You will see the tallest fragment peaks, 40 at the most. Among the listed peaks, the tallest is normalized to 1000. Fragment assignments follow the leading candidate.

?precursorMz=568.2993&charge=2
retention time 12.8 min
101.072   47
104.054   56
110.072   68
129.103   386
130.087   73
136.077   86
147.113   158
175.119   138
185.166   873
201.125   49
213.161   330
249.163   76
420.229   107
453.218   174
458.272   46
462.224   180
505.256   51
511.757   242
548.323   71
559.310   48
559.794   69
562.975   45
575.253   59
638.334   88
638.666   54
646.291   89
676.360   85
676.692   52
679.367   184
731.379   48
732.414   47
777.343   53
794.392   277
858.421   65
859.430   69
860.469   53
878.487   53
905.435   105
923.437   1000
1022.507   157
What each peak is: {"923.437": "y8", "185.166": "a2", "129.103": "y1-H2O", "213.161": "b2", "794.392": "y7", "511.757": "y9²⁺", "679.367": "y6", "462.224": "y8²⁺", "453.218": "y8-H2O²⁺", "147.113": "y1", "1022.507": "y9", "420.229": "y4", "130.087": "y1-NH3", "548.323": "y5", "104.054": "imm. M"}
Putative peptide: LVEDMKAAMK, confident, 99%
Molecular formula: C48H86N12O15S2
Precursor mass error: +5.6 ppm
Explained intensity: 72%
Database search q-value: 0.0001
Protein: Aspartyl/glutamyl-tRNA amidotransferase subunit B-related protein (DEACI_1271, A0A8S0Y0U8)
Organism: Acididesulfobacillus acetoxydans
Order not fixed by the main ion series: A7-M9

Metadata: The analysed material came from Acididesulfobacillus acetoxydans. Recorded for this sample: strain: DSM 29876; material: cells; medium: anoxic basal medium with glycerol and yeast extract; time: mid-exponential phase; treatment: sulfate as electron acceptor (20 mM sulfate). The proteins were cleaved with trypsin. The peptide ions were fragmented by HCD; the mass spectrometer was Orbitrap Exploris 480.